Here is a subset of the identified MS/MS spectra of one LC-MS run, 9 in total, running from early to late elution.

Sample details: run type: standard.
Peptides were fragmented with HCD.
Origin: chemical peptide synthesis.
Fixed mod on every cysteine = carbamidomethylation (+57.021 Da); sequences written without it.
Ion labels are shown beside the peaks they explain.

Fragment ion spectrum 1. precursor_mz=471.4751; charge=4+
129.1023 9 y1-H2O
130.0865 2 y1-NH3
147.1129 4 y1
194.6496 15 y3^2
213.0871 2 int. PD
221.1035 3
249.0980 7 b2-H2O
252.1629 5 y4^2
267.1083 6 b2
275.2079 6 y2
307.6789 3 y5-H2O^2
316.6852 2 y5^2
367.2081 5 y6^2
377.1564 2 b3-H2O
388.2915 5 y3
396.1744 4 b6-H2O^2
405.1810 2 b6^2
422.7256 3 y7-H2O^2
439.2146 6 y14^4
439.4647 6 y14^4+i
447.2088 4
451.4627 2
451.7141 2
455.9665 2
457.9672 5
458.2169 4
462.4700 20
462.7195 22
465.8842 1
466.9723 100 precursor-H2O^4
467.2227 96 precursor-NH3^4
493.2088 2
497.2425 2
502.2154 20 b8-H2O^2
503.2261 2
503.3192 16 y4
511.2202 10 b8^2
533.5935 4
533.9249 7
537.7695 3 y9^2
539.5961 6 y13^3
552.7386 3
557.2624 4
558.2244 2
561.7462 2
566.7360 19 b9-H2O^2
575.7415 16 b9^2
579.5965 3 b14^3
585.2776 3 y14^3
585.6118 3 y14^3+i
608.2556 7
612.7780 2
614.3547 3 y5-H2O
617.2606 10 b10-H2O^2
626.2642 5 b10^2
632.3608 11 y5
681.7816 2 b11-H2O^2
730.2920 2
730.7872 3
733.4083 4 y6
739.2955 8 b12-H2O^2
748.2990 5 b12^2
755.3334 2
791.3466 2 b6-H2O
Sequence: EHQEREPDETEDIKK, probability 99%
Molecular formula: C77H123N23O32 | Bond coverage: 10 of 14

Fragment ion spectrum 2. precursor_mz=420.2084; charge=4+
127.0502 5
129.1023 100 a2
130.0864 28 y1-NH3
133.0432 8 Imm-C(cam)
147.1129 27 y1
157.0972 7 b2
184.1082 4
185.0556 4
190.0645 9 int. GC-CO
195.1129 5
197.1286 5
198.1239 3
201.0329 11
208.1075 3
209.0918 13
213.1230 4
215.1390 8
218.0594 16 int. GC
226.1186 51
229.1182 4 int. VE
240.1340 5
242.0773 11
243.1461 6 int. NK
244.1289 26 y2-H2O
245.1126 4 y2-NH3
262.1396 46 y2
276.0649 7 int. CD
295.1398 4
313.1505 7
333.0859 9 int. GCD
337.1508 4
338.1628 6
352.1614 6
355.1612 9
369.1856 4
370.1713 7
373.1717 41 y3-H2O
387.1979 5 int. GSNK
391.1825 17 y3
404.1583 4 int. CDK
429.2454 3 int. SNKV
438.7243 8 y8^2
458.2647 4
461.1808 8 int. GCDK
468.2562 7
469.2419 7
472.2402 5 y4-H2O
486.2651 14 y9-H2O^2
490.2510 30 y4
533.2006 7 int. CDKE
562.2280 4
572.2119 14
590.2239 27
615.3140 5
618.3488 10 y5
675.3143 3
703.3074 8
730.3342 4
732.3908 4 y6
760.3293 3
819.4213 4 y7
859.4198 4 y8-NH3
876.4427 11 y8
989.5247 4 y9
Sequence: VGCDKEIGSNKVEDK, probability 99%
Molecular formula: C68H116N20O27S | Bond coverage: 10 of 14

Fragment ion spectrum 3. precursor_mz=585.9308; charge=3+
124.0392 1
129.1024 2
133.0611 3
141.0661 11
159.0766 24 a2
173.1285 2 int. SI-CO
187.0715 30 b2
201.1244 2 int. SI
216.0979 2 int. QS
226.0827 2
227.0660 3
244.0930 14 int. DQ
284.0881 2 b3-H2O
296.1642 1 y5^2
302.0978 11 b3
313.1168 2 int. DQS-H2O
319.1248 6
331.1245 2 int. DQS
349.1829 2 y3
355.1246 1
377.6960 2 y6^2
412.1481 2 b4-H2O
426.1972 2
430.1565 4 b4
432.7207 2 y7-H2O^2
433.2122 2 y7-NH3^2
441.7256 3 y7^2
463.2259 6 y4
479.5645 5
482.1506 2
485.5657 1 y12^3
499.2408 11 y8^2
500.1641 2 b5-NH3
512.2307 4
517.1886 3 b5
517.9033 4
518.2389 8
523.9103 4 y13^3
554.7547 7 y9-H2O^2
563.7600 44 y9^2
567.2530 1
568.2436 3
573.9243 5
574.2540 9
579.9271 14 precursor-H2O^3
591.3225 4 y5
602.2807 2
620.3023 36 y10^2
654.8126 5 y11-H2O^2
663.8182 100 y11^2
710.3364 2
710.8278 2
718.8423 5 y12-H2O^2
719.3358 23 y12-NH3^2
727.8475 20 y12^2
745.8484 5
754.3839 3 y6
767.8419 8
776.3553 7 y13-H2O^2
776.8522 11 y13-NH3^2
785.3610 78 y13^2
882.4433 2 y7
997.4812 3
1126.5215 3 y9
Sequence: GEDQSIEDQYKNSSR, probability 99%
Molecular formula: C70H110N22O31 | Bond coverage: 11 of 14

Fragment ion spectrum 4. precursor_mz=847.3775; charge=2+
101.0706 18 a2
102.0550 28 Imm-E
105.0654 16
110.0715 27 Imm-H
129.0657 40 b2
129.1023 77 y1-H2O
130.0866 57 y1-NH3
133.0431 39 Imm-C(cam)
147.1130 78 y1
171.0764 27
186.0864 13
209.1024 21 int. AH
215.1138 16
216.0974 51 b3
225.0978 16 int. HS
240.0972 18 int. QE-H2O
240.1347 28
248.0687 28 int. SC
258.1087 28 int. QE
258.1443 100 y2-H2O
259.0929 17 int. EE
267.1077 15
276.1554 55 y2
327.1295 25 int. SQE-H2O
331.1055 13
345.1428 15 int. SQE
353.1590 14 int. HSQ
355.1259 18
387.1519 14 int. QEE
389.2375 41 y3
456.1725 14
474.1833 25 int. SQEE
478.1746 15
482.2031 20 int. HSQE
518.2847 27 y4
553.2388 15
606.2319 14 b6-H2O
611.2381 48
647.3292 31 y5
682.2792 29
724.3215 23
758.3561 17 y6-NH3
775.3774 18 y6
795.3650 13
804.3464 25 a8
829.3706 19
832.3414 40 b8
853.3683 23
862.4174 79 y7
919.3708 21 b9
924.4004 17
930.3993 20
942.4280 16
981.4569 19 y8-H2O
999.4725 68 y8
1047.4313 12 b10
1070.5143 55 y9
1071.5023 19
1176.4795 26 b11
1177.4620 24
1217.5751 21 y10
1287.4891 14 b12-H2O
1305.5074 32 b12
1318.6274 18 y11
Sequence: GASCTFAHSQEELEK, probability 99%
Molecular formula: C70H108N20O27S | Bond coverage: 13 of 14

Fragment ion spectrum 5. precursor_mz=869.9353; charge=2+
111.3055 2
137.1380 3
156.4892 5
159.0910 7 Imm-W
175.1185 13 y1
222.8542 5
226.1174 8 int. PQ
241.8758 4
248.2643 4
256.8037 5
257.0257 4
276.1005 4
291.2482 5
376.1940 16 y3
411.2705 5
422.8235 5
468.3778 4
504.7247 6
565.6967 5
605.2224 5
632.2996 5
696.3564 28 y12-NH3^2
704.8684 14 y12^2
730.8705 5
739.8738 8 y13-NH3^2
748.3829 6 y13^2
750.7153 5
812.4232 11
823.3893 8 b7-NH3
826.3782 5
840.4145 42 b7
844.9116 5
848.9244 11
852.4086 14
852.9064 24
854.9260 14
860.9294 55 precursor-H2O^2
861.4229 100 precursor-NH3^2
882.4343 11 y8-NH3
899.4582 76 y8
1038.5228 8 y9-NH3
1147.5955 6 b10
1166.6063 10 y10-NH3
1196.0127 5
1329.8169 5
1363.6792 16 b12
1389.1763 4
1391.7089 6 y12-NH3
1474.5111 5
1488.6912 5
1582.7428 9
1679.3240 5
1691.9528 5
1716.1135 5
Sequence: WGSPQQRPPISENSR, probability 90%
Molecular formula: C74H115N25O24 | Bond coverage: 6 of 14

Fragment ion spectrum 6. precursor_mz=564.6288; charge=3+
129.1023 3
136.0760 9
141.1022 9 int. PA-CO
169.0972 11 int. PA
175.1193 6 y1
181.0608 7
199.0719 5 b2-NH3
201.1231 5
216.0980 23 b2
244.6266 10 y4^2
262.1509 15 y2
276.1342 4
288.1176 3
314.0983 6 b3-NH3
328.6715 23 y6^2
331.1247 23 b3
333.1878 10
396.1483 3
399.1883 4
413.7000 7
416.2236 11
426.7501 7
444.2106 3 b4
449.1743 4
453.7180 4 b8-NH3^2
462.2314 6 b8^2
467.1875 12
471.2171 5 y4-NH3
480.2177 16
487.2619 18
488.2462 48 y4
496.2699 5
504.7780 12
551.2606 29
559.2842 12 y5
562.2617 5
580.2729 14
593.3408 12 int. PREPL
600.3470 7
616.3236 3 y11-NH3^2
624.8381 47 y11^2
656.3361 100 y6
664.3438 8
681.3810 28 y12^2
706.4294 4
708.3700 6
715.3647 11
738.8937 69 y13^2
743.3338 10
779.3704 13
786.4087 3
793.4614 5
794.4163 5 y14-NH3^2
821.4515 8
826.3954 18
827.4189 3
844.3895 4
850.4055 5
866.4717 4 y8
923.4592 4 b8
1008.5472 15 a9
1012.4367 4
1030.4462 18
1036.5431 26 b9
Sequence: SQDLPREPLPAPESR, probability 99%
Molecular formula: C72H118N22O25 | Bond coverage: 10 of 14

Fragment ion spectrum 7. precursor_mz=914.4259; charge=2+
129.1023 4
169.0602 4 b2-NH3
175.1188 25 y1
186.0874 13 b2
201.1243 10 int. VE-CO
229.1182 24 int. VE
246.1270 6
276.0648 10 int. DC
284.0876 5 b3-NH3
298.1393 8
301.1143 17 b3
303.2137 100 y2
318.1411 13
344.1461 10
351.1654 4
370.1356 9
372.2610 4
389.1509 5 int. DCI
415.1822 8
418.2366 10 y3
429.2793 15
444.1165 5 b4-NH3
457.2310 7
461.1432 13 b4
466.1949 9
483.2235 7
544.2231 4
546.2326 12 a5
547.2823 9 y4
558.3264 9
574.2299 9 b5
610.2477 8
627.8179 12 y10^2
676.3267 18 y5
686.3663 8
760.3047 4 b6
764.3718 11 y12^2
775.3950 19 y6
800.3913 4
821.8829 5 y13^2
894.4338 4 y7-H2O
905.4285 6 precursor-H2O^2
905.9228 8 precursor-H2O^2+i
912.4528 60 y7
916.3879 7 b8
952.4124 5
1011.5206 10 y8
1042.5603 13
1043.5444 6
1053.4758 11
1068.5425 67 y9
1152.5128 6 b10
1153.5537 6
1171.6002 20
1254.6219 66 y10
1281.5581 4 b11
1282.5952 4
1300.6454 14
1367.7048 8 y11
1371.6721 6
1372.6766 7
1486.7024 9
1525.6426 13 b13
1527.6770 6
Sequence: GQDCIWGVHVEEDKR, probability 99%
Molecular formula: C77H118N24O26S | Bond coverage: 13 of 14

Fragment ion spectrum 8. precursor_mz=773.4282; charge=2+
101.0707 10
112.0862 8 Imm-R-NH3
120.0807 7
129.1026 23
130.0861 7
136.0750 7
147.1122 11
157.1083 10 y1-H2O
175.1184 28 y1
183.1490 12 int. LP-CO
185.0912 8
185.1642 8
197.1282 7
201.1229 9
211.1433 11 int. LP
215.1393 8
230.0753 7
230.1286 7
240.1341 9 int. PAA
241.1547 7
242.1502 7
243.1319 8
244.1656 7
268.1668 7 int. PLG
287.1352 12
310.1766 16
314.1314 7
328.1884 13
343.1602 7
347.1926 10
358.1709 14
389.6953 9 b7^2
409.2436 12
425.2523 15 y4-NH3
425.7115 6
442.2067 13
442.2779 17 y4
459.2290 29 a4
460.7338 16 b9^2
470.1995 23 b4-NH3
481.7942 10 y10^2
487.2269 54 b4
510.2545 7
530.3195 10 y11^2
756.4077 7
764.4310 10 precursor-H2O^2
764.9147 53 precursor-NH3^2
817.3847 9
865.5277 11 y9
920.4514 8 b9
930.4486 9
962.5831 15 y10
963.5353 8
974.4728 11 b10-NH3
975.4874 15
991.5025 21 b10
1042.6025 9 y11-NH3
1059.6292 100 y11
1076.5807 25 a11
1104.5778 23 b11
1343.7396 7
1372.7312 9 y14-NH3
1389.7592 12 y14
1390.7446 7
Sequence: RNSEPPPAAALPLGR, probability 99%
Molecular formula: C67H112N22O20 | Bond coverage: 9 of 14

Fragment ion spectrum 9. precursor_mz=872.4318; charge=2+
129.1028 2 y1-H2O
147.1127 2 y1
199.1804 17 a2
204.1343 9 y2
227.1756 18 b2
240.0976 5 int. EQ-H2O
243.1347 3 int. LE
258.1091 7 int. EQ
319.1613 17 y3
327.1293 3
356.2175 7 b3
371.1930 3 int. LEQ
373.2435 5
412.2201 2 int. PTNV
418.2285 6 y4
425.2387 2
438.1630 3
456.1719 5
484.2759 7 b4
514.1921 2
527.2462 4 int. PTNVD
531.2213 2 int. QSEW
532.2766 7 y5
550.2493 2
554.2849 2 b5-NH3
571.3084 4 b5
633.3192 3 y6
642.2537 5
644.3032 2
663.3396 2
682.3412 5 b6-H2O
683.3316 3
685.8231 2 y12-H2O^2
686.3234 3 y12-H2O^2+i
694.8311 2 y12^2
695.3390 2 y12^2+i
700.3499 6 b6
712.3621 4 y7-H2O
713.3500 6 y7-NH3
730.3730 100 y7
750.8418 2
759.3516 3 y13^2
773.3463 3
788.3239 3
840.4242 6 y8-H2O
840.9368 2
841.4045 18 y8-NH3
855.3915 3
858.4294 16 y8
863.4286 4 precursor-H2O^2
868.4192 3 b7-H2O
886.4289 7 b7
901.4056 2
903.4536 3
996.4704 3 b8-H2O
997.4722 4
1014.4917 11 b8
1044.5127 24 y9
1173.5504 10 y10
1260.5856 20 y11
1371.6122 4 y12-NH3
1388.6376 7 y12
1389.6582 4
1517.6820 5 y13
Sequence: LLEQSEWQPTNVDGK, probability 99%
Molecular formula: C76H118N20O27 | Bond coverage: 13 of 14